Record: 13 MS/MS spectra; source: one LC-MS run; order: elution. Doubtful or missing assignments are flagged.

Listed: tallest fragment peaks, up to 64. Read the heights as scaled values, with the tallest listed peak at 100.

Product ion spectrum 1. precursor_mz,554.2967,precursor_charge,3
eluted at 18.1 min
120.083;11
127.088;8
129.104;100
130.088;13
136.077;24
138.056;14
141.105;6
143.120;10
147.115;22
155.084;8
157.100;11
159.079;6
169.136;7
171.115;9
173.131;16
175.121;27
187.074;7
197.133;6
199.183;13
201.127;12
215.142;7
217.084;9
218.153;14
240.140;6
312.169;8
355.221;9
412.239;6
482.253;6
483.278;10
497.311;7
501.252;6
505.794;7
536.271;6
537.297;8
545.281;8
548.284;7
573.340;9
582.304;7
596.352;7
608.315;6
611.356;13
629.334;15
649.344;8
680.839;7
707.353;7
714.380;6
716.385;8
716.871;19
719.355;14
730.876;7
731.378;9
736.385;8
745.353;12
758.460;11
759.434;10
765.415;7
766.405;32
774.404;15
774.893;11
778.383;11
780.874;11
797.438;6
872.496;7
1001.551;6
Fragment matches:
  129.104 y1-H2O+
  130.088 y1-NH3+
  136.077 Imm-Y
  147.115 y1+
  173.131 a2+
  201.127 b2+
  218.153 y2+
  483.278 y4+
  548.284 p-H2O+++
  596.352 y5+
  730.876 y12++
  731.378 y12++ 13C
  759.434 y6+
  774.404 y13++
  872.496 y7+
  1001.551 y8+
Best candidate: LSDSEKELYIQHAK
Certainty: firm, 99%

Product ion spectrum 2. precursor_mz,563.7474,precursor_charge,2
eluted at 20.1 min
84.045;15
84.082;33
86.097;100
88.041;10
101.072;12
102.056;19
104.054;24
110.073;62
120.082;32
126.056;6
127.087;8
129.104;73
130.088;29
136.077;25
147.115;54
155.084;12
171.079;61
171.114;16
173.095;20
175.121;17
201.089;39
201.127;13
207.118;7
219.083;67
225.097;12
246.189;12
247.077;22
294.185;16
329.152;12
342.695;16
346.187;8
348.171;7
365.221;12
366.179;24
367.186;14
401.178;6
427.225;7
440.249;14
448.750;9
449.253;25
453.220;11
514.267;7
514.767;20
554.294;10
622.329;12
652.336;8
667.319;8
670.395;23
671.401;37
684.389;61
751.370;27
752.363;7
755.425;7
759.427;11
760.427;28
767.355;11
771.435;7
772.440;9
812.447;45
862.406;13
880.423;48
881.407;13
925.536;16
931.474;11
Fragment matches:
  84.045 Imm-E-H2O
  84.082 Imm-K-NH3
  88.041 a1+
  101.072 Imm-Q
  102.056 Imm-E
  104.054 Imm-M
  120.082 Imm-F
  129.104 y1-H2O+
  130.088 y1-NH3+
  147.115 y1+
  219.083 a2+
  247.077 b2+
  294.185 y2+
  329.152 internal-EQA
  365.221 y3+
  367.186 y6-H2O++
  622.329 y5+
  751.370 y6+
  862.406 y7-H2O+
  880.423 y7+
Best candidate: DMEEEQAFK
Certainty: firm, 99%

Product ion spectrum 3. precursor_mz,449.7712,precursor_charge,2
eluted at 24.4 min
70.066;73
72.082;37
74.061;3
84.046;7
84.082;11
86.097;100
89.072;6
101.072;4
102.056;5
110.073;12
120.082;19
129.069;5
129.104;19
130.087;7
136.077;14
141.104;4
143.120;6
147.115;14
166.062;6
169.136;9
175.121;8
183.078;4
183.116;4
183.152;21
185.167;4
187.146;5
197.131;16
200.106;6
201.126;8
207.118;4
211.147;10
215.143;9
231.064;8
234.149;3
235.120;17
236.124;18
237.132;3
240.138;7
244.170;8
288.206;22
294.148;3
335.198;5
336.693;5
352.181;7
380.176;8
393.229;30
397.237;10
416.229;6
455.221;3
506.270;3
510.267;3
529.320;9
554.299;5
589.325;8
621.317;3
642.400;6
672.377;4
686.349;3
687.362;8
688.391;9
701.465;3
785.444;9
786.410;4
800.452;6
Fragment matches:
  70.066 Imm-P
  72.082 Imm-V
  84.046 Imm-E-H2O
  84.082 Imm-K-NH3
  86.097 Imm-L/I
  102.056 Imm-E
  129.104 y1-H2O+
  130.087 y1-NH3+
  147.115 y1+
  169.136 internal-PV-CO
  183.152 a2+
  197.131 internal-PV
  201.126 y2-NH3+
  211.147 b2+
  393.229 y7++
  455.221 internal-PVEE
  589.325 y5+
  688.391 y6+
  785.444 y7+
Best candidate: IPVEELAK
Certainty: good, 95%

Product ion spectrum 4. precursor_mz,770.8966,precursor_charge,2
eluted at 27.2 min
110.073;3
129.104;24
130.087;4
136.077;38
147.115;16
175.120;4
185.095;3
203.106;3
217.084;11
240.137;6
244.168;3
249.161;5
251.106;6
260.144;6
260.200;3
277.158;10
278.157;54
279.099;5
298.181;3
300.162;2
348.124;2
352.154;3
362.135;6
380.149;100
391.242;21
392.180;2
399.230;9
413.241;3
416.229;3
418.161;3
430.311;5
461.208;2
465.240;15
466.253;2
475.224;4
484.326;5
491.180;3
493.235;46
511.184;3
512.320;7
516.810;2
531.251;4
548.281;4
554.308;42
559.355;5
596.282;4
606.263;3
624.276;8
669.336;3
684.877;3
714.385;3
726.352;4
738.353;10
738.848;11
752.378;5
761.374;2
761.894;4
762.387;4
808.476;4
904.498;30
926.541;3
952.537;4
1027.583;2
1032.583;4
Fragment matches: none made
Best candidate: no reliable match

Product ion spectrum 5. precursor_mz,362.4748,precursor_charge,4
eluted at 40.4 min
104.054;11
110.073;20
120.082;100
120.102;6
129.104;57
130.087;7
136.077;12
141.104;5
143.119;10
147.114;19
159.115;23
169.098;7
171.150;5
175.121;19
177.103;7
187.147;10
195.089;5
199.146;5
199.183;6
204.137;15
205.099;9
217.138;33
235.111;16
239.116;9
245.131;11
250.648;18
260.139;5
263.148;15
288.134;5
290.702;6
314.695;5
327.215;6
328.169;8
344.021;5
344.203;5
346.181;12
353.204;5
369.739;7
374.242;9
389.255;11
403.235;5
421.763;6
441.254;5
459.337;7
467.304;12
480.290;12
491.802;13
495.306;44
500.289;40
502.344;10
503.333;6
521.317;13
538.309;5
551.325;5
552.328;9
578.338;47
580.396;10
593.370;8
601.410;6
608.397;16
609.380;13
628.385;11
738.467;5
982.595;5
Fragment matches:
  110.073 Imm-H
  120.082 Imm-F
  175.121 y1+
  199.183 a2+
  369.739 y6++
  389.255 y3+
  491.802 y8++
  502.344 y4+
  551.325 y9-H2O++
  601.410 y5+
  738.467 y6+
  982.595 y8+
Best candidate: LITHPFHVITLR
Certainty: good, 90%

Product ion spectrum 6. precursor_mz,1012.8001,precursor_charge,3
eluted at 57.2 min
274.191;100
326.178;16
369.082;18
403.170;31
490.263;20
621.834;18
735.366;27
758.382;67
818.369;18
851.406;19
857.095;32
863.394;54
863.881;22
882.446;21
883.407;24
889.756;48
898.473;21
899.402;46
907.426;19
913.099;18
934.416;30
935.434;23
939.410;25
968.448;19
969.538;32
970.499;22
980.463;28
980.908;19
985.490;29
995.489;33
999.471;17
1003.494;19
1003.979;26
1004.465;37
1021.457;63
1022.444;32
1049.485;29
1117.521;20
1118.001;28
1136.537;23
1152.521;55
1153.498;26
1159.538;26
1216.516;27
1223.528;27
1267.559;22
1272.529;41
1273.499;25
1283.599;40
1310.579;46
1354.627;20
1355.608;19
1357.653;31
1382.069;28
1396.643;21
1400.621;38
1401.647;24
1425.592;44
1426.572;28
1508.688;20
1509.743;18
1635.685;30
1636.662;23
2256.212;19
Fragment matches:
  274.191 y2+
  490.263 y4+
  818.369 y15++
  863.394 b16++
  934.416 y8+
  939.410 b9+
  1021.457 y9+
  1117.521 y20++
  1223.528 y11+
  1272.529 b12+
  1310.579 y12+
  1400.621 b13+
  1425.592 y13+
  1635.685 y15+
Best candidate: AGQDMGLEHGFEKPLDSAMSAEEDTDVR at M+1
Certainty: good, 90%

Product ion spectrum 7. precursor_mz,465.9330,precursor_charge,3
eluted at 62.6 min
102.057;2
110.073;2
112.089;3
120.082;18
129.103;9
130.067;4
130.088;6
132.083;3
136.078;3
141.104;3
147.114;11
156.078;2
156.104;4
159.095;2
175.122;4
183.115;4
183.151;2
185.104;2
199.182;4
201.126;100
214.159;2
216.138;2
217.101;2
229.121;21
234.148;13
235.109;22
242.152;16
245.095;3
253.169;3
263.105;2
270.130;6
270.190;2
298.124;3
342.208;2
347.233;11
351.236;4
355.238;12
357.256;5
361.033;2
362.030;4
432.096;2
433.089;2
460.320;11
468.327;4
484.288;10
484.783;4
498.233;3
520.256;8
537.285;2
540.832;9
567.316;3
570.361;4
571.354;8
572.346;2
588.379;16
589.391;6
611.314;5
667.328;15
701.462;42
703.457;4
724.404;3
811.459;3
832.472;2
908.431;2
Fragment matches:
  102.057 a1+
  112.089 Imm-R-NH3
  129.103 y1-H2O+
  130.088 y1-NH3+
  147.114 y1+
  159.095 Imm-W
  298.124 b2-H2O+
  357.256 y3+
  484.288 y8++
  520.256 b8++
  540.832 y9++
  567.316 b4-H2O+
  811.459 y7+
  908.431 b7-H2O+
Best candidate: EWLRPEDLPIK
Certainty: good, 85%
Also possible: something else [speculative, 15%]

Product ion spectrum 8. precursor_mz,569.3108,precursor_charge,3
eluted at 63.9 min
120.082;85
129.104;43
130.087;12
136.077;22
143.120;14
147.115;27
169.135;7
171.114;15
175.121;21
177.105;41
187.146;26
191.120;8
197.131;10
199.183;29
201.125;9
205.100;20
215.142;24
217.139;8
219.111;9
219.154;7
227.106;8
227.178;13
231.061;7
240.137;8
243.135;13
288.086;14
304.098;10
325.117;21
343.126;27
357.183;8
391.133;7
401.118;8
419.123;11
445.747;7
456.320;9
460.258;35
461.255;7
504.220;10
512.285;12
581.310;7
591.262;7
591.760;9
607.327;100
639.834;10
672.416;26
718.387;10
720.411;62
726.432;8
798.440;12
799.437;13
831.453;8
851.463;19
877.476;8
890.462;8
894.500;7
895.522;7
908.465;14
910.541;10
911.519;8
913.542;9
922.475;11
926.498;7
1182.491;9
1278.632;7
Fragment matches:
  120.082 Imm-F
  129.104 y1-H2O+
  130.087 y1-NH3+
  143.120 a2+
  147.115 y1+
  171.114 b2+
  197.131 y3++
  240.137 b3-H2O+
  581.310 y5+
  639.834 y12++
  718.387 y6+
  831.453 y7+
  1278.632 y12+
Best candidate: LGSGISSSSVLHGMVFK
Certainty: fair, 75%
Also possible: something else [speculative, 25%]

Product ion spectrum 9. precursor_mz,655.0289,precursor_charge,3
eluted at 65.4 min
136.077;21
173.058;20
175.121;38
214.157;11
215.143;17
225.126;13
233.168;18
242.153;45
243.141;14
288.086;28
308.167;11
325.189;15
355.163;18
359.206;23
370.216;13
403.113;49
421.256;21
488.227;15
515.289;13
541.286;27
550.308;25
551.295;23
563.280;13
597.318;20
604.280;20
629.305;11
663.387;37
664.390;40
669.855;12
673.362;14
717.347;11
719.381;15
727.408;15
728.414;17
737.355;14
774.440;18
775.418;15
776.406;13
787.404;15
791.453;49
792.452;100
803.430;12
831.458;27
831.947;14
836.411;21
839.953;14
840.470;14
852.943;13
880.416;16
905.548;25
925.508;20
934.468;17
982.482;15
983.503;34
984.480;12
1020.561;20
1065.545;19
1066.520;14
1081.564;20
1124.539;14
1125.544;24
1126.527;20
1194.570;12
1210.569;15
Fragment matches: none made
Best candidate: none found

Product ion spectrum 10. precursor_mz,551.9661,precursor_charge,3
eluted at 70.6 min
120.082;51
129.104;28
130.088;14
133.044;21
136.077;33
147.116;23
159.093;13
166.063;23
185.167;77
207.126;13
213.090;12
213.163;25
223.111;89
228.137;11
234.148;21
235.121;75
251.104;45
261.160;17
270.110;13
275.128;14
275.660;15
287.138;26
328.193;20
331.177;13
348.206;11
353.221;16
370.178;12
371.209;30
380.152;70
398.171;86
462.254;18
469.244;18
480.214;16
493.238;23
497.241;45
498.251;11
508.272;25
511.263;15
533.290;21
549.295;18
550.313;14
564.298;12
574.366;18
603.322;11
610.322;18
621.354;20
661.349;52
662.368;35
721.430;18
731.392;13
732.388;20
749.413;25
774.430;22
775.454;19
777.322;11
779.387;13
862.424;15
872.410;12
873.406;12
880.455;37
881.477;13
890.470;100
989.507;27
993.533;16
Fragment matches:
  129.104 y1-H2O+
  130.088 y1-NH3+
  147.116 y1+
  207.126 a2+
  223.111 b4-NH3++
  234.148 y2+
  235.121 b2+
  331.177 b6++
  348.206 b3+
  371.209 y3+
  462.254 b4+
  508.272 y4+
  533.290 b5+
  621.354 y5+
  661.349 b6+
  731.392 y6-H2O+
  732.388 y6-NH3+
  749.413 y6+
  774.430 b7+
  880.455 y7+
  993.533 y8+
Best candidate: PHINAQIMQLHHSK
Certainty: firm, 99%

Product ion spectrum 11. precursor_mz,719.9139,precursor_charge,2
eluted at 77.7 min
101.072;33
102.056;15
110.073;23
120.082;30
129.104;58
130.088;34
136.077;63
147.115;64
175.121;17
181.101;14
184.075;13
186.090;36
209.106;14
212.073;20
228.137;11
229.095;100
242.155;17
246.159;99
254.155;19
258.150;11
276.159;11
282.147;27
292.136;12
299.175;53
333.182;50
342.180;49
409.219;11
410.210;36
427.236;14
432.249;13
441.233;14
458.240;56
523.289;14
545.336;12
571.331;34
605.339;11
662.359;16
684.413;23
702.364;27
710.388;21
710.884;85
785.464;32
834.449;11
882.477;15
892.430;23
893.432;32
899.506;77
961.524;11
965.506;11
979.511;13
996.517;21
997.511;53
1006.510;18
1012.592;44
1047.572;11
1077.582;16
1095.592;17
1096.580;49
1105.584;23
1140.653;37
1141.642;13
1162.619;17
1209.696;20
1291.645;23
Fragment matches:
  101.072 a1+
  175.121 y1+
  186.090 b2+
  246.159 y2+
  282.147 b3-NH3+
  299.175 b3+
  410.210 b4-NH3+
  427.236 b4+
  458.240 y4+
  571.331 y5+
  684.413 y6+
  785.464 y7+
  882.477 y8-NH3+
  899.506 y8+
  1012.592 y9+
  1140.653 y10+
Best candidate: QGIQLNTILPDAR
Certainty: firm, 99%

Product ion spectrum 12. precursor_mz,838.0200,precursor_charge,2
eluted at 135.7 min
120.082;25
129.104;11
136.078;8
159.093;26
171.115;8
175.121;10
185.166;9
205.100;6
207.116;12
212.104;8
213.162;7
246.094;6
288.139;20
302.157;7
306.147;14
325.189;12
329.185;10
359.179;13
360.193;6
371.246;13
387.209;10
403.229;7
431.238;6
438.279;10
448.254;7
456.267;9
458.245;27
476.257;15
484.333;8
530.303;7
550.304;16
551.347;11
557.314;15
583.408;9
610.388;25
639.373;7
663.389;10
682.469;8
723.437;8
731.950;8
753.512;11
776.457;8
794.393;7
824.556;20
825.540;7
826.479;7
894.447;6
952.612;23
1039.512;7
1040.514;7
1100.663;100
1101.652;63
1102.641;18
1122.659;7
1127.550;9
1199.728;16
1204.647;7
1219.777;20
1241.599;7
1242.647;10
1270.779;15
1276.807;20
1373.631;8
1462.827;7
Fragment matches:
  159.093 Imm-W
  175.121 y1+
  185.166 a2+
  213.162 b2+
  371.246 y3+
  456.267 b4+
  484.333 y4+
  583.408 y5+
  610.388 y12++
  682.469 y6+
  723.437 b7+
  731.950 y14++
  753.512 y7+
  824.556 y8+
  952.612 y9+
  1219.777 y12+
  1276.807 y13+
Best candidate: LVWGPGLQAAVVLPVR
Certainty: firm, 99%

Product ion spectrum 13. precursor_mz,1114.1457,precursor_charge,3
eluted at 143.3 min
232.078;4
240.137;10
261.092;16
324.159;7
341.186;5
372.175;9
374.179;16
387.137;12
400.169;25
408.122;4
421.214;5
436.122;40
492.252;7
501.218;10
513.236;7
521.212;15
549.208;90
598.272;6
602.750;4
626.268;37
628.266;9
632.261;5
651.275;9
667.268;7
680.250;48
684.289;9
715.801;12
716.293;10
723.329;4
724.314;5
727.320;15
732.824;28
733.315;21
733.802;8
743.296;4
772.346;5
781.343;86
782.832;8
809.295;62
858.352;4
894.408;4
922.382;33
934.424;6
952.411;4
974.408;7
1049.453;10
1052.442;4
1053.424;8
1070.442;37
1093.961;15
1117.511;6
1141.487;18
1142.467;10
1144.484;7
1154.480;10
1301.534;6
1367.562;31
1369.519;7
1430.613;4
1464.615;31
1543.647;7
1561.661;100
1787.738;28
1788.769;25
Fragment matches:
  232.078 internal-AC(cam)
  240.137 internal-PAA
  261.092 internal-ME
  324.159 internal-PEP
  341.186 internal-TPAA
  374.179 internal-LME
  387.137 internal-C(cam)PE
  400.169 internal-PAAC(cam)
  408.122 a3+
  421.214 internal-PEPP
  436.122 b3+
  492.252 internal-PPPEA
  513.236 y4+
  521.212 a4+
  549.208 b4+
  626.268 internal-PAAC(cam)PE
  628.266 y5+
  680.250 b5+
  684.289 y12++
  732.824 y13++
  743.296 y6+
  772.346 y14-H2O++
  781.343 y14++
  809.295 b6+
  894.408 y16++
  922.382 b7+
  974.408 y17++
  1052.442 y9-H2O+
  1053.424 b8+
  1070.442 y9+
  1093.961 y20++
  1141.487 y10+
  1144.484 y21++
  1154.480 b9+
  1367.562 y12+
  1464.615 y13+
  1543.647 y14-H2O+
  1561.661 y14+
Best candidate: C(pyrocam)EYLMELMTPAAC(cam)PEPPPEAPTEDDHDEL
Certainty: fair, 70%
Also possible: something else [speculative, 30%]

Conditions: The sample was prepared from Homo sapiens. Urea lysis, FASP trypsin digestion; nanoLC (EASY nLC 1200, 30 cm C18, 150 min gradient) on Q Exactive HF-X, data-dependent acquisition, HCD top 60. Conditions of this sample: strain: HK-2; material: cells. Digestion of the proteins employed trypsin. Ion dissociation was performed by HCD.